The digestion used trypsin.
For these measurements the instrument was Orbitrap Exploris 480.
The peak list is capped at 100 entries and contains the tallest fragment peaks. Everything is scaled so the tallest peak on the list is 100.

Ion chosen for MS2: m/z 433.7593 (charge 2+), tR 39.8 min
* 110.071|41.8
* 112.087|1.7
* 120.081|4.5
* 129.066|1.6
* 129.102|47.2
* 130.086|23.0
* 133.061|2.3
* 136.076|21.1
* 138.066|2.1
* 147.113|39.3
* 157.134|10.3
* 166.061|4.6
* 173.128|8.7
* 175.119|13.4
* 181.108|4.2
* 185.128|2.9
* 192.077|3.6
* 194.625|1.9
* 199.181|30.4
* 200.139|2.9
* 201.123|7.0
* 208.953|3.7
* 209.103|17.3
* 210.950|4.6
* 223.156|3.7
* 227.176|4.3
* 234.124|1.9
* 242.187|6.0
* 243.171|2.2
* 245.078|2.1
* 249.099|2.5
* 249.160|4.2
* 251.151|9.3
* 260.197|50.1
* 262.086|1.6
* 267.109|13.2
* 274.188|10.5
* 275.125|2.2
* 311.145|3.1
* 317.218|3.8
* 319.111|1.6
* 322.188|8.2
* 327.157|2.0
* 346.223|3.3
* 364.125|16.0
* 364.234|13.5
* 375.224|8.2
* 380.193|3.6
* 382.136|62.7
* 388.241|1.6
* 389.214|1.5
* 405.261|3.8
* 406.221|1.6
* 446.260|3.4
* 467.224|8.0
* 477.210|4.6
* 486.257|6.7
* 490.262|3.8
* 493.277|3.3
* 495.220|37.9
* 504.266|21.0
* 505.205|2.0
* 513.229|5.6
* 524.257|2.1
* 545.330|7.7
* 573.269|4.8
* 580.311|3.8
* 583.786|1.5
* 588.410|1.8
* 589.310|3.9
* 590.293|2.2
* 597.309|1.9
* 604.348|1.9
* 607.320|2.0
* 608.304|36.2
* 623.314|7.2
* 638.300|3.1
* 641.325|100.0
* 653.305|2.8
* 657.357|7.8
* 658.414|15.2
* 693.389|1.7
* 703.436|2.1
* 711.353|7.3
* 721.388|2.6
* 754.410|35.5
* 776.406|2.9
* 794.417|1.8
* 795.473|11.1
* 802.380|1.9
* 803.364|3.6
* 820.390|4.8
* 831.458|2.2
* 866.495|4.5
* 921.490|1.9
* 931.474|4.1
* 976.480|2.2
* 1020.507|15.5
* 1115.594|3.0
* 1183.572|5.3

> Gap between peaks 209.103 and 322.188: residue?
That is a gap of 113.085, so it matches leucine or isoleucine (L/I) (residue mass 113.084).

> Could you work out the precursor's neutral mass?
Computed: 865.504 Da. Method: (m/z − 1.00728) × 2.

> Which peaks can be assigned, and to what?
147.113 is y1, 260.197 is y2, 317.218 is y3, 446.260 is y4, 545.330 is y5, 658.414 is y6, 795.473 is y7, 209.103 is b2, 322.188 is b3, 607.320 is b6, 129.102 is y1-H2O, 130.086 is y1-NH3, 242.187 is y2-H2O, 243.171 is y2-NH3, 589.310 is b6-H2O, 181.108 is a2, 110.071 is imm. H

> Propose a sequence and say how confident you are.
1. AHIVEGLK (0.99)

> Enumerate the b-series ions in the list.
b2, b3 and b6.